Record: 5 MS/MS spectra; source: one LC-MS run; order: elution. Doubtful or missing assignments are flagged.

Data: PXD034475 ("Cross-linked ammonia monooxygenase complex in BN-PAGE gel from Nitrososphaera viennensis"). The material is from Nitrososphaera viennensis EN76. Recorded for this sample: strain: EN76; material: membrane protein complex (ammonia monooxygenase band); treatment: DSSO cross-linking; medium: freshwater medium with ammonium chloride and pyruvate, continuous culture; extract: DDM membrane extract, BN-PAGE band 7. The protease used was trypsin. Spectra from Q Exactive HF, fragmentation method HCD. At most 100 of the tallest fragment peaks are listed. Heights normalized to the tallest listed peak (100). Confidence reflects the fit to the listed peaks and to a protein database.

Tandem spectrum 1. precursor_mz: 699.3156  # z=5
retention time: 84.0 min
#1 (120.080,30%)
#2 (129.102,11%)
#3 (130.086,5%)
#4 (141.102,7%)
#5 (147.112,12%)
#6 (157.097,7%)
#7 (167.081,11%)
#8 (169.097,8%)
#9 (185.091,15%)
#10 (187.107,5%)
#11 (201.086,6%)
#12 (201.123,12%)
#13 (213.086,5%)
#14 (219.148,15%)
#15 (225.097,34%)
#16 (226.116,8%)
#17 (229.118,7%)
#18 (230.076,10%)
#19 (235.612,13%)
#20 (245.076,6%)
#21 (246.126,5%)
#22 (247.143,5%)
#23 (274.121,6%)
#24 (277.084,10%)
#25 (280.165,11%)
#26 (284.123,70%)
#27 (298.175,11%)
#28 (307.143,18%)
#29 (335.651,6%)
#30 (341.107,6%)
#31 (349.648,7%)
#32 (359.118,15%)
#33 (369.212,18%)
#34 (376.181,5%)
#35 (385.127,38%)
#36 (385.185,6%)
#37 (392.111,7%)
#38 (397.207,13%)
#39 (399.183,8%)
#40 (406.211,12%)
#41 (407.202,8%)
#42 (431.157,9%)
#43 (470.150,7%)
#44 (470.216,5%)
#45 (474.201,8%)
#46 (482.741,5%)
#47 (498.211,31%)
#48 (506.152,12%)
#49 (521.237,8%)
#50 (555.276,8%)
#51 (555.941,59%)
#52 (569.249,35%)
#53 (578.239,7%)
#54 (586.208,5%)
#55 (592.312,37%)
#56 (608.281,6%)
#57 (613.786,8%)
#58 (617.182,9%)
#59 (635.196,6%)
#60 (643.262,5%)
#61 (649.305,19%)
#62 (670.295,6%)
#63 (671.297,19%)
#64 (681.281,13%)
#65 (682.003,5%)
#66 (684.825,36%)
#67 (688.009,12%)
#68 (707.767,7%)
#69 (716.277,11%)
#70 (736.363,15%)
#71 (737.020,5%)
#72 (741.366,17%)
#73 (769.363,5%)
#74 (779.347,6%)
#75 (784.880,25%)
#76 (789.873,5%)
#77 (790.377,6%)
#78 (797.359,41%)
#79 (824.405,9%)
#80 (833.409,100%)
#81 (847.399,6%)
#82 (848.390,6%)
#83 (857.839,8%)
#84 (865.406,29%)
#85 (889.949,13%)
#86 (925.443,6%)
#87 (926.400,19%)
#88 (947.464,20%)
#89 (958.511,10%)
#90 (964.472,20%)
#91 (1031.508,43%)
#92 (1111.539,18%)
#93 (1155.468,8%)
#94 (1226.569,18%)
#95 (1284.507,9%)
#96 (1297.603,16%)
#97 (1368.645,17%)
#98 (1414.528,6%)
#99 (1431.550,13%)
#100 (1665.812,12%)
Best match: SHC[+57.0215]IAEVENDEM[+15.9949]PADLPSLAADFVESKDVC[+57.0215]K
Probability: 99%
Identified fragments: 147.11 (y1) | 307.14 (y2) | 406.21 (y3) | 521.24 (y4) | 736.36 (y6) | 246.13 (y6+++) | 865.41 (y7) | 964.47 (y8) | 482.74 (y8++) | 1111.54 (y9) | 1226.57 (y10) | 613.79 (y10++) | 1297.60 (y11) | 649.31 (y11++) | 1368.65 (y12) | 684.83 (y12++) | 741.37 (y13++) | 784.88 (y14++) | 1665.81 (y15) | 833.41 (y15++) | 555.94 (y15+++) | 889.95 (y16++) | 947.46 (y17++) | 1031.51 (y19++) | 688.01 (y19+++) | 737.02 (y20+++) | 225.10 (b2) | 385.13 (b3) | 498.21 (b4) | 569.25 (b5) | 349.65 (b6++) | 797.36 (b7) | 399.18 (b7++) | 926.40 (b8) | 1155.47 (b10) | 578.24 (b10++) | 1284.51 (b11) | 1431.55 (b12) | 716.28 (b12++) | 857.84 (b15++) | 129.10 (y1-H2O) | 130.09 (y1-NH3) | 847.40 (y7-H2O) | 824.41 (y15-H2O++) | 779.35 (b7-H2O) | 1414.53 (b12-NH3) | 707.77 (b12-NH3++) | 470.22 (a4) | 769.36 (a7) | 141.10 (internal PA-CO) | 157.10 (internal PS-CO) | 167.08 (internal PS-H2O) | 169.10 (internal PA) | 185.09 (internal PS) | 201.09 (internal AE) | 201.12 (internal SL) | 219.15 (internal FV-CO) | 229.12 (internal EV) | 230.08 (internal ND) | 245.08 (internal DE) | 247.14 (internal FV) | 274.12 (internal C[+57.0215]I) | 277.08 (internal EM[+15.9949]) | 280.17 (internal LPS-H2O) | 284.12 (internal PAD) | 298.18 (internal LPS) | 341.11 (internal END-H2O) | 359.12 (internal END) | 369.21 (internal PSLA) | 392.11 (internal DEM[+15.9949]) | 397.21 (internal PADL) | 431.16 (internal M[+15.9949]PAD) | 474.20 (internal C[+57.0215]IAE) | 506.15 (internal NDEM[+15.9949]) | 555.28 (internal PSLAAD) | 120.08 (Imm-F)

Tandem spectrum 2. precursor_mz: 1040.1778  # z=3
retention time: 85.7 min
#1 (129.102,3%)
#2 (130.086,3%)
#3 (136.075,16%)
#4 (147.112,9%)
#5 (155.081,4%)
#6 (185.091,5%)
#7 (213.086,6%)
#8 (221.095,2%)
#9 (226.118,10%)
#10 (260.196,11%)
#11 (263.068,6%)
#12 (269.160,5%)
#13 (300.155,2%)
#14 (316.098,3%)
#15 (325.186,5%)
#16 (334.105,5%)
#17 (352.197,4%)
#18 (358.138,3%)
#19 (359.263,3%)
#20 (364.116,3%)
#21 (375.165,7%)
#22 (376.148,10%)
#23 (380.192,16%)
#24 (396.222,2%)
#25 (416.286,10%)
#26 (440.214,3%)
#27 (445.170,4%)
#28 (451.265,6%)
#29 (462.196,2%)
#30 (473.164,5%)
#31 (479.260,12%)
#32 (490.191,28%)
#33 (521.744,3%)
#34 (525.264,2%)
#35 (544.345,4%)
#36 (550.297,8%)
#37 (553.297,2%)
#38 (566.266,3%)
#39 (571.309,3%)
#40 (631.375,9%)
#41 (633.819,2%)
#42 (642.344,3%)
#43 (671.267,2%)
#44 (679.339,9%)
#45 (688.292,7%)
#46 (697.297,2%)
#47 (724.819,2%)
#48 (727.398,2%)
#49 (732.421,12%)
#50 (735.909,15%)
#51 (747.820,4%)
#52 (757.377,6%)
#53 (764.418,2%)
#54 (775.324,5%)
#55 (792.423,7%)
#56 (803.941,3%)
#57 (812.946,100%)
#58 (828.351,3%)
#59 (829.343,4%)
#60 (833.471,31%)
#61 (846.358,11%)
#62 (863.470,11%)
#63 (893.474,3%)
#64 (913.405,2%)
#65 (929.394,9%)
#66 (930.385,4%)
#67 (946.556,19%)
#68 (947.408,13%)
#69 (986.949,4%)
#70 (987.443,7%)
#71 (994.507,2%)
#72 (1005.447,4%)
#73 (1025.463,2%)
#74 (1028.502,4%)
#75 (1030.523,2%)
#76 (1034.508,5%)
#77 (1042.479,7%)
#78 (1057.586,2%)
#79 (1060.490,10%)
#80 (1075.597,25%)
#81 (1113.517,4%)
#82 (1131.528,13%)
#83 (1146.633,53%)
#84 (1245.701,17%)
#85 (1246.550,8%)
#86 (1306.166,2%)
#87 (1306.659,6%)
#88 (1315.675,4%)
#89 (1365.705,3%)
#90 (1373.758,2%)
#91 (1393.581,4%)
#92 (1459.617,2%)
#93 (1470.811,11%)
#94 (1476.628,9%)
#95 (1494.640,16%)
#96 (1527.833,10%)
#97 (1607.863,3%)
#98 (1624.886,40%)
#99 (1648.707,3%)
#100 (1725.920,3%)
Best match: DPYNPTSATLADM[+15.9949]TPGPQVAEITTSQGVIK
Probability: 99%
Identified fragments: 147.11 (y1) | 260.20 (y2) | 359.26 (y3) | 416.29 (y4) | 544.35 (y5) | 631.38 (y6) | 732.42 (y7) | 833.47 (y8) | 946.56 (y9) | 1075.60 (y10) | 1146.63 (y11) | 1245.70 (y12) | 1373.76 (y13) | 1470.81 (y14) | 735.91 (y14++) | 1527.83 (y15) | 764.42 (y15++) | 1624.89 (y16) | 812.95 (y16++) | 1725.92 (y17) | 863.47 (y17++) | 994.51 (y19++) | 213.09 (b2) | 376.15 (b3) | 490.19 (b4) | 688.29 (b6) | 775.32 (b7) | 846.36 (b8) | 947.41 (b9) | 1060.49 (b10) | 1131.53 (b11) | 1246.55 (b12) | 1393.58 (b13) | 1494.64 (b14) | 1648.71 (b16) | 129.10 (y1-H2O) | 130.09 (y1-NH3) | 1057.59 (y10-H2O) | 727.40 (y14-NH3++) | 1607.86 (y16-NH3) | 803.94 (y16-H2O++) | 1306.17 (y26-H2O++) | 1306.66 (y26-NH3++) | 358.14 (b3-H2O) | 473.16 (b4-NH3) | 671.27 (b6-NH3) | 828.35 (b8-H2O) | 929.39 (b9-H2O) | 930.39 (b9-NH3) | 1042.48 (b10-H2O) | 1113.52 (b11-H2O) | 1476.63 (b14-H2O) | 185.09 (a2) | 462.20 (a4) | 1034.51 (parent-NH3+++) | 155.08 (internal PG) | 226.12 (internal PQ) | 263.07 (internal DM[+15.9949]) | 300.16 (internal LAD) | 325.19 (internal PQV) | 334.11 (internal ADM[+15.9949]) | 364.12 (internal DM[+15.9949]T) | 375.17 (internal PYN) | 380.19 (internal PGPQ) | 396.22 (internal PQVA) | 479.26 (internal PGPQV) | 525.26 (internal PQVAE) | 550.30 (internal PGPQVA) | 571.31 (internal PTSATL) | 136.08 (Imm-Y)

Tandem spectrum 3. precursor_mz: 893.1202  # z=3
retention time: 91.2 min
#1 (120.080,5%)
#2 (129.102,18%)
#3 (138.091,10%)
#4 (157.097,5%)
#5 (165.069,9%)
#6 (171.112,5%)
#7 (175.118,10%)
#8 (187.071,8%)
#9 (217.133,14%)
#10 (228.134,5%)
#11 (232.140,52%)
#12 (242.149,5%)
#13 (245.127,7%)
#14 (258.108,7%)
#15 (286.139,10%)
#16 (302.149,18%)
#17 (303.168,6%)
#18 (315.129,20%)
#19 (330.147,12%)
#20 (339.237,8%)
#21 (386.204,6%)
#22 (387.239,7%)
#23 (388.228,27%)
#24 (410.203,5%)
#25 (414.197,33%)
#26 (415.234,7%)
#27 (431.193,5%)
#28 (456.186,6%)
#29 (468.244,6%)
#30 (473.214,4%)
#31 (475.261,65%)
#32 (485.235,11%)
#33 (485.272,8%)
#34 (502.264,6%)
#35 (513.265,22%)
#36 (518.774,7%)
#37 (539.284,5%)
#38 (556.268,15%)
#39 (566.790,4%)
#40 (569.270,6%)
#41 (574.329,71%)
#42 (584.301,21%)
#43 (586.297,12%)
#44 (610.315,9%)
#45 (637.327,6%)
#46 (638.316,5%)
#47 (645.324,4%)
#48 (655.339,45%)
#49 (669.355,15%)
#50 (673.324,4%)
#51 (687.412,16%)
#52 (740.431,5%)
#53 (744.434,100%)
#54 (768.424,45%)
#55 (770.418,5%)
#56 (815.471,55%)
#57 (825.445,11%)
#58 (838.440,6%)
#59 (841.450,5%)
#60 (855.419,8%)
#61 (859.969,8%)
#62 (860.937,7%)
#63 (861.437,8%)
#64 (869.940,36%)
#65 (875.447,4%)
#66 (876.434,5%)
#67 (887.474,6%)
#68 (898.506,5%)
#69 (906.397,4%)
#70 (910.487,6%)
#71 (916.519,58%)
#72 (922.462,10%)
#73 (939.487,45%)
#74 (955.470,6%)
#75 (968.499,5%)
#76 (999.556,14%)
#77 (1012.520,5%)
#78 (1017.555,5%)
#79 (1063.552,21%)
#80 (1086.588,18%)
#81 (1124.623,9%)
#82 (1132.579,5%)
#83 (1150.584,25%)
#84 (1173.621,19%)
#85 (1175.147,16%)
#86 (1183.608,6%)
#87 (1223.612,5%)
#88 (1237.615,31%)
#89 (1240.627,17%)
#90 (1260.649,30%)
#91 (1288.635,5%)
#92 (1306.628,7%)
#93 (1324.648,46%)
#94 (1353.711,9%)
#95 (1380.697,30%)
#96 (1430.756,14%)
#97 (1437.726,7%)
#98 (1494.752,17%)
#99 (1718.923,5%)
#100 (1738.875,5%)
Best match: VGEQVAAIGNPFGLSSSM[+15.9949]TAGIVSGVGR
Probability: 99%
Identified fragments: 175.12 (y1) | 232.14 (y2) | 388.23 (y4) | 475.26 (y5) | 574.33 (y6) | 687.41 (y7) | 744.43 (y8) | 815.47 (y9) | 916.52 (y10) | 1063.55 (y11) | 1150.58 (y12) | 1237.62 (y13) | 1324.65 (y14) | 1437.73 (y15) | 1494.75 (y16) | 1738.88 (y18) | 869.94 (y18++) | 955.47 (y20++) | 1132.58 (y24++) | 157.10 (b2) | 286.14 (b3) | 414.20 (b4) | 513.27 (b5) | 584.30 (b6) | 655.34 (b7) | 768.42 (b8) | 825.45 (b9) | 939.49 (b10) | 1183.61 (b12) | 1240.63 (b13) | 1353.71 (b14) | 898.51 (y10-H2O) | 999.56 (y11-CH4SO) | 1086.59 (y12-CH4SO) | 566.79 (y12-H2O++) | 1173.62 (y13-CH4SO) | 1260.65 (y14-CH4SO) | 1306.63 (y14-H2O) | 1430.76 (y16-CH4SO) | 860.94 (y18-H2O++) | 637.33 (b7-H2O) | 638.32 (b7-NH3) | 922.46 (b10-NH3) | 1223.61 (b13-NH3) | 129.10 (a2) | 386.20 (a4) | 485.27 (a5) | 740.43 (a8) | 171.11 (internal VA) | 187.07 (internal GE) | 217.13 (internal PF-CO) | 228.13 (internal QV) | 242.15 (internal VAA) | 245.13 (internal PF) | 258.11 (internal EQ) | 302.15 (internal PFG) | 315.13 (internal GEQ) | 415.23 (internal PFGL) | 502.26 (internal PFGLS) | 120.08 (Imm-F) | 861.44 (y18-H2O++ iso1)

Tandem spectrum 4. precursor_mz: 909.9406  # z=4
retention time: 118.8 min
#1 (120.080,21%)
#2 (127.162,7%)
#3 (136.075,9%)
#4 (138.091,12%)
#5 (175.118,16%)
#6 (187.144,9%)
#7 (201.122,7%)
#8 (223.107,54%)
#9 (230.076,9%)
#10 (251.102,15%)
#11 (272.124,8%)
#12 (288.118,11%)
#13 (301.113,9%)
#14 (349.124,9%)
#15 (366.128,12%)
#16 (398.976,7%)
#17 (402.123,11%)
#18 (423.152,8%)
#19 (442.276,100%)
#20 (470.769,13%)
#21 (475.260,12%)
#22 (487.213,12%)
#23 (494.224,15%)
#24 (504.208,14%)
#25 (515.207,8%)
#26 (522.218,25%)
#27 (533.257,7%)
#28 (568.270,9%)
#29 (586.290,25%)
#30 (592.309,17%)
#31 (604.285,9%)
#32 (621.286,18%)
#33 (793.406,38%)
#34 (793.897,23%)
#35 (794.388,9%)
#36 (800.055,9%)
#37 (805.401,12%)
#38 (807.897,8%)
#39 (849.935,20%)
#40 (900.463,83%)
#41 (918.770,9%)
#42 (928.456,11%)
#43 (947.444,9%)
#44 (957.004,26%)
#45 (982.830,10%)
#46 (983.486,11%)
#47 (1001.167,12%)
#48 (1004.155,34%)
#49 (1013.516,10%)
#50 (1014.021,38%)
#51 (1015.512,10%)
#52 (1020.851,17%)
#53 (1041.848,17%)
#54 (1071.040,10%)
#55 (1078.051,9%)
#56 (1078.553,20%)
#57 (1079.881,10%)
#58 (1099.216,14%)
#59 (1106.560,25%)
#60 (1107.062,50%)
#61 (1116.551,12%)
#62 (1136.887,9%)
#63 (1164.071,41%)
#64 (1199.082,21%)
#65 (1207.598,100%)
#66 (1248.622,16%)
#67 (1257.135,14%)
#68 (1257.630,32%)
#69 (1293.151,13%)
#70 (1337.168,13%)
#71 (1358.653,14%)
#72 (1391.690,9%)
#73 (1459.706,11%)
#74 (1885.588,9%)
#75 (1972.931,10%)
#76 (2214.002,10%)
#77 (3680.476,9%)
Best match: SYDGVVTSSASAVSNGQNITITVSDQDLNRDPAVR
Probability: 90%
Identified fragments: 175.12 (y1) | 442.28 (y4) | 470.77 (y8++) | 592.31 (y10++) | 849.94 (y15++) | 900.46 (y16++) | 957.00 (y17++) | 1014.02 (y18++) | 1078.05 (y19++) | 1106.56 (y20++) | 251.10 (b2) | 366.13 (b3) | 423.15 (b4) | 522.22 (b5) | 621.29 (b6) | 504.21 (b5-H2O) | 223.11 (a2) | 494.22 (a5) | 272.12 (internal DGV) | 136.08 (Imm-Y) | 1078.55 (y19++ iso1) | 1107.06 (y20++ iso1)

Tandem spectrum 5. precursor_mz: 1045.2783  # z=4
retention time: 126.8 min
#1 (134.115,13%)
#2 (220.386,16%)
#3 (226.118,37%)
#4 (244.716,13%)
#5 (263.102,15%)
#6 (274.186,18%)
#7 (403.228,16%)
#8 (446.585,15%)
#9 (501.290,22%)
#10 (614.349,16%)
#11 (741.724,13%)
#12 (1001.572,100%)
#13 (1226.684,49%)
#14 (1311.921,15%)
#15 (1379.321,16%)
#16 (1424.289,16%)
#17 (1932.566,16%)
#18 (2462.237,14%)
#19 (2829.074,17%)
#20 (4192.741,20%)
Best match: DFAGQTLTEVTAGQQVFLSTAITNNQDTPQPFAAIVEVR
Probability: 60%
Identified fragments: 274.19 (y2) | 403.23 (y3) | 1001.57 (y9) | 501.29 (y9++) | 1226.68 (y11) | 263.10 (b2) | 226.12 (internal PQ)